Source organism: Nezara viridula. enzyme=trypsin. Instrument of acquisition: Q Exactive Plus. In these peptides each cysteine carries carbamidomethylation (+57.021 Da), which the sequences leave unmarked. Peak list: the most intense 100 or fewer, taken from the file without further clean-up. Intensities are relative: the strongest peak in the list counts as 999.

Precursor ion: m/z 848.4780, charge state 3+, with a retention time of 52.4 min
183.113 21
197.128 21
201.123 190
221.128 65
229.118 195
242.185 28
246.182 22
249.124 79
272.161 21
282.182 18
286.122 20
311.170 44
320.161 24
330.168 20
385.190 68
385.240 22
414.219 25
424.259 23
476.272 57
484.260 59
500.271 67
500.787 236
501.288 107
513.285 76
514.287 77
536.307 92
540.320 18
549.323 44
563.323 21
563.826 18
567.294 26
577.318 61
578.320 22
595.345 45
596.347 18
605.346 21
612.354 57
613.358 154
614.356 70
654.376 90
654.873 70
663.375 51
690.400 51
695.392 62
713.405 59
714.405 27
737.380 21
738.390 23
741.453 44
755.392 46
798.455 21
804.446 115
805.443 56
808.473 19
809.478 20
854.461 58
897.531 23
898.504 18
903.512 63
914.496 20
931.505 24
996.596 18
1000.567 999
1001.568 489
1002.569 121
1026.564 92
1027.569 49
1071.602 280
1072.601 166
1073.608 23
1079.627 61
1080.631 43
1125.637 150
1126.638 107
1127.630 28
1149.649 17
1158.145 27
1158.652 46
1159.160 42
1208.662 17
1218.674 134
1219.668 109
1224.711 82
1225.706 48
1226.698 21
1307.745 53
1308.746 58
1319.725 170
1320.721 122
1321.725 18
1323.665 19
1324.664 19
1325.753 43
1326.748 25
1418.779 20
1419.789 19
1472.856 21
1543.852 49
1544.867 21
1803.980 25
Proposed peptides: {"VETGLLKPGMVVTFAPVNLTTEVK": 0.99}
Elemental formula: C116H195N27O34S | Monoisotopic mass: 2542.4080 Da | Precursor error: +1.6 ppm | Intensity explained: 85% | Bond coverage: 17 of 23 | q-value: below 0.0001 | Protein's organism: Nezara viridula | Stretches of unproven order: V1-E2, G4-L5, P8-M10, T21-E22, V23-K24
Peak labels: 246.18 y2 | 476.27 y4 | 577.32 y5 | 690.40 y6 | 804.45 y7 | 903.51 y8 | 1000.57 y9 | 500.79 y9^2+ | 1071.60 y10 | 536.31 y10^2+ | 1218.67 y11 | 1319.73 y12 | 1418.78 y13 | 1158.15 y22^2+ | 229.12 b2 | 330.17 b3 | 500.27 b5 | 613.36 b6 | 741.45 b7 | 1026.56 b10 | 1125.64 b11 | 563.32 b11^2+ | 1224.71 b12 | 1325.75 b13 | 663.38 b13^2+ | 1543.85 b15 | 1149.65 y22-17^2+ | 595.35 b6-18 | 1307.75 b13-18 | 654.38 b13-18^2+ | 201.12 a2 | 197.13 internal PV | 221.13 internal TF-28 | 242.19 internal LK | 249.12 internal TF | 272.16 internal TGL | 286.12 internal PGM | 311.17 internal PVN | 320.16 internal TFA | 385.19 internal PGMV | 414.22 internal KPGM | 424.26 internal PVNL | 484.26 internal PGMVV | 501.29 y9^2+ iso1 | 563.83 b11^2+ iso1 | 578.32 y5 iso1 | 596.35 b6-18 iso1 | 614.36 b6 iso1 | 654.87 b13-18^2+ iso1 | 805.44 y7 iso1 | 1001.57 y9 iso1 | 1002.57 y9 iso2 | 1027.57 b10 iso1 | 1072.60 y10 iso1 | 1073.61 y10 iso2 | 1126.64 b11 iso1 | 1158.65 y22^2+ iso1 | 1159.16 y22^2+ iso2 | 1219.67 y11 iso1 | 1225.71 b12 iso1 | 1226.70 b12 iso2 | 1308.75 b13-18 iso1 | 1320.72 y12 iso1 | 1321.73 y12 iso2 | 1326.75 b13 iso1 | 1419.79 y13 iso1 | 1544.87 b15 iso1